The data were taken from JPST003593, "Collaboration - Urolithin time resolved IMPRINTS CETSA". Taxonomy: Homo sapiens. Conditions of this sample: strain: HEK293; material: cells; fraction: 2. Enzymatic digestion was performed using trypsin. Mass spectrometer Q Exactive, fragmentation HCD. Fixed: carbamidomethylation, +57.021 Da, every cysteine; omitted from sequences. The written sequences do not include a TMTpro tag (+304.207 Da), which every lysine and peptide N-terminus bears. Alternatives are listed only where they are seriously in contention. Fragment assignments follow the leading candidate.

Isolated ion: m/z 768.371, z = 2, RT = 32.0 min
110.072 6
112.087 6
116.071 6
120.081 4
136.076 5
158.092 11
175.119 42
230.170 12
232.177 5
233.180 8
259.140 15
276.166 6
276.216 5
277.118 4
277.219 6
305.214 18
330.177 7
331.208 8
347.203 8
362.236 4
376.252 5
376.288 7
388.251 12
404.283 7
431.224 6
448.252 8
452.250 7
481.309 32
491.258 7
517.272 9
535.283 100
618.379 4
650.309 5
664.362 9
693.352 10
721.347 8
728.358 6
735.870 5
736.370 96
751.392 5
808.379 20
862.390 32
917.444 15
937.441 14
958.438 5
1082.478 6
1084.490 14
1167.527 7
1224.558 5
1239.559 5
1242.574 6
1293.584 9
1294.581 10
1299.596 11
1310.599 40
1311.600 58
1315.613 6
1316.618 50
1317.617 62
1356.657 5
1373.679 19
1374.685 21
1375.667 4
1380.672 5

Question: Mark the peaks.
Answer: {"175.119": "y1", "276.166": "y2", "347.203": "y3", "448.252": "y4", "535.283": "y5", "650.309": "y6", "721.347": "y7", "808.379": "y8", "1084.490": "y10", "452.250": "b1", "728.358": "b3", "158.092": "y1-NH3", "259.140": "y2-NH3", "330.177": "y3-NH3", "431.224": "y4-NH3", "517.272": "y5-H2O", "664.362": "b3-CH4SO", "751.392": "b4-CH4SO", "736.370": "parent-CH4SO(2+)", "112.087": "R-NH3 immonium", "120.081": "F immonium", "305.214": "intact tag"}

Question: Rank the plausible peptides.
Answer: M(ox)FESADSTATR - 99%

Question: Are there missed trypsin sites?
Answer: None.

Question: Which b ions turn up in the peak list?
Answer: b1 and b3.